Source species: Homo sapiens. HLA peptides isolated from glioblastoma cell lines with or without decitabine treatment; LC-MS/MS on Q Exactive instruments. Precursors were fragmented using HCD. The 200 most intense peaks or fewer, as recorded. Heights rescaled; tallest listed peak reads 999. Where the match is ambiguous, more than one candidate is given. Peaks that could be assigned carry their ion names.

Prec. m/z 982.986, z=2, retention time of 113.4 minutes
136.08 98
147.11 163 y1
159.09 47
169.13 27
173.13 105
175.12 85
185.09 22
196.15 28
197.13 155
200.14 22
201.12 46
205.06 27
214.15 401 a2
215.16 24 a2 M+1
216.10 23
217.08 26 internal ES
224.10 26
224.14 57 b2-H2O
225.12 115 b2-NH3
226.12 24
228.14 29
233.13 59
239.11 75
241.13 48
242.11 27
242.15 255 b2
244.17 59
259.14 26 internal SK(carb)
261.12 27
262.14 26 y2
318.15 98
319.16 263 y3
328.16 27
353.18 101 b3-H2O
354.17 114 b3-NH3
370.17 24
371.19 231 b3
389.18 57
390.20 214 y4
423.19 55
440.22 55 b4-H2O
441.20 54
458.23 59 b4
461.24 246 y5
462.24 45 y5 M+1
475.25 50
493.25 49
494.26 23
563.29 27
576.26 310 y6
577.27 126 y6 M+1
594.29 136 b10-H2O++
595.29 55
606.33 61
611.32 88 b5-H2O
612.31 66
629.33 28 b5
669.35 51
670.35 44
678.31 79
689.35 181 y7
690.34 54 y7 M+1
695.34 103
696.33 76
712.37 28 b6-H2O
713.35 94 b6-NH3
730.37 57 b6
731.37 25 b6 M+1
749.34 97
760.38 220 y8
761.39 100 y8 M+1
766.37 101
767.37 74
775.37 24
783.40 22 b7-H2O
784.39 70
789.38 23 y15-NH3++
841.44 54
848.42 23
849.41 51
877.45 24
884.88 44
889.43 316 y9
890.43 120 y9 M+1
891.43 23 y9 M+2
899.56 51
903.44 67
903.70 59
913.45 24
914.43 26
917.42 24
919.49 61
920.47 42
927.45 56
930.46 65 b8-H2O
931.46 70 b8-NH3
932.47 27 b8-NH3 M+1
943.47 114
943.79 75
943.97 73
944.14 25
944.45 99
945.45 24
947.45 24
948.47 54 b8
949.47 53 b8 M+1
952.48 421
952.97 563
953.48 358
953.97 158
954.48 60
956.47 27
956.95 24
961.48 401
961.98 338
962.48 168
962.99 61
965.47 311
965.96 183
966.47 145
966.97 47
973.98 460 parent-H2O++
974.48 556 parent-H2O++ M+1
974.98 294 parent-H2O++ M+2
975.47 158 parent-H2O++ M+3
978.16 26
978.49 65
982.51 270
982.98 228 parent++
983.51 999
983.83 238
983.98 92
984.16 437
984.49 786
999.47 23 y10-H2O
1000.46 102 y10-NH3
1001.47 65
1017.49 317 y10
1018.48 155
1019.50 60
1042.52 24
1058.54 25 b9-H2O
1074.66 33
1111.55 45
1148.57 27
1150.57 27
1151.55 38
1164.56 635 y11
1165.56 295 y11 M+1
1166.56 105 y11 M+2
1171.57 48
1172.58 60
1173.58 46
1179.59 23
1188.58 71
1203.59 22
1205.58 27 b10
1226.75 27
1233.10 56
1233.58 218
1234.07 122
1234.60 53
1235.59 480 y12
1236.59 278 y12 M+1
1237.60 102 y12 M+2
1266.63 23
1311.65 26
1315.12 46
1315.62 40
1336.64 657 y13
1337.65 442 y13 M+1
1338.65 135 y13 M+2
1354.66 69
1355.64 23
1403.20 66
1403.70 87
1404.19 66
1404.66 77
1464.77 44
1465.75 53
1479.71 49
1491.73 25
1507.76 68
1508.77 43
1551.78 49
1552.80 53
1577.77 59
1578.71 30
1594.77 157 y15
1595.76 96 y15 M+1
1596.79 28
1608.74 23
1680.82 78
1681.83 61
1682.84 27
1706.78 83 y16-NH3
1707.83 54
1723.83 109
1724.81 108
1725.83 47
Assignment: QIESK(carb)TAFQEALDAAGDK
Estimated confidence: 99%
PTMs: carbamylation on K5; Calculated mass: 1963.9487 Da; Share of listed intensity explained: 45%; Backbone bonds with an ion: 16 of 17; Protein: Thioredoxin (TXN, P10599); Residues: 4-21; Taxon: Homo sapiens; Neutral mass: 1963.957 Da